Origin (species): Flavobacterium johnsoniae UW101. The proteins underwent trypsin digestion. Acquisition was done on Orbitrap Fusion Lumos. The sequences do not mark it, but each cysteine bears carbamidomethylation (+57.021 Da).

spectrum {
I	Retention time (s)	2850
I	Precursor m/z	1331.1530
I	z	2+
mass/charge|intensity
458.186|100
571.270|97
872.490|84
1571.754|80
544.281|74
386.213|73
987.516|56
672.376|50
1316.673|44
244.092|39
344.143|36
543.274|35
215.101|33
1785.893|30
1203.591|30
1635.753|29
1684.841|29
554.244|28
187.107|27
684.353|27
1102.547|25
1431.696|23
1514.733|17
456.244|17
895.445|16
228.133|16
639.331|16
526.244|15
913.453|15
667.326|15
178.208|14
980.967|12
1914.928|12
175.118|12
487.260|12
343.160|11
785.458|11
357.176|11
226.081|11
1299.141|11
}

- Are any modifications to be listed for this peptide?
  Yes. Mods: oxidation on M11.

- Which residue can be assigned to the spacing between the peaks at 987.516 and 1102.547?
  Here the gap is 115.031, a match for aspartate (D) with its residue mass of 115.027.

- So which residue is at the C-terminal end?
  Residue: arginine (R).

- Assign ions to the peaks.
  175.118 y1, 386.213 y3, 487.260 y4, 544.281 y5, 672.376 y6, 785.458 y7, 872.490 y8, 987.516 y9, 1102.547 y10, 1203.591 y11, 1316.673 y12, 1431.696 y13, 1635.753 y15, 215.101 b2, 344.143 b3, 458.186 b4, 571.270 b5, 684.353 b6, 913.453 b8, 1514.733 y14-CH4SO, 1571.754 y15-CH4SO, 1684.841 y16-CH4SO, 1785.893 y17-CH4SO, 980.967 y18-NH3^2, 554.244 b5-NH3, 667.326 b6-NH3, 895.445 b8-H2O, 187.107 a2, 543.274 a5, 1299.141 prec-CH4SO^2, 226.081 int(EN-H2O), 228.133 int(NI), 244.092 int(EN), 343.160 int(VEN), 357.176 int(ENI), 456.244 int(VENI)

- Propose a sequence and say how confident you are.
  1. DVENILQTLGM[+15.9949]DLTDDSIKGTPNR (0.99)